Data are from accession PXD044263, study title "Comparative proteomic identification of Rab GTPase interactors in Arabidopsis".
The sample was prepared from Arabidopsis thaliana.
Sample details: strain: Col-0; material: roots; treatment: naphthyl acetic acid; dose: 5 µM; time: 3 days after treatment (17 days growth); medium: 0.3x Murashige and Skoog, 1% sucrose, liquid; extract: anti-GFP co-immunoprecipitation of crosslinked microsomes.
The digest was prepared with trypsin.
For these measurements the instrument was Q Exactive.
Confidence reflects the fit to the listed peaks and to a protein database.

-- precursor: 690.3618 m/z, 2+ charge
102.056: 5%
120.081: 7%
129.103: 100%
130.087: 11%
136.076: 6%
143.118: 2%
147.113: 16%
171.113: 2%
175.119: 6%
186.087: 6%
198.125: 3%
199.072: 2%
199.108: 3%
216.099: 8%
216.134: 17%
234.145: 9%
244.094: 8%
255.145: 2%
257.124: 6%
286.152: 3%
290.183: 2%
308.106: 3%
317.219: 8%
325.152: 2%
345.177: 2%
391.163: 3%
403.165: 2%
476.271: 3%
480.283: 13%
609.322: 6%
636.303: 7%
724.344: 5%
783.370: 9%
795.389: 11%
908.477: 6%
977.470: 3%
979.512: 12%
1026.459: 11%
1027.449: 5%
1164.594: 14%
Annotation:
147.113 y1
317.219 y3
480.283 y4
609.322 y5
724.344 y6
795.389 y7
908.477 y8
979.512 y9
1164.594 y11
216.134 b2
129.103 y1-H2O
130.087 y1-NH3
198.125 b2-H2O
199.108 b2-NH3
255.145 b3-H2O
257.124 internal-GQA
102.056 imm. E
136.076 imm. Y
Candidate sequences:
  SKGQALADEYGIK (prob. 99%)
Modifications: none | Elemental formula: C60H98N16O21 | Monoisotopic mass: 1378.7092 Da | Explained intensity: 70% | Bond coverage: 9 of 12 | Observed mass: 1378.709 Da | Order not shown by the fragments: S1-K2, G3-Q4, G11-I12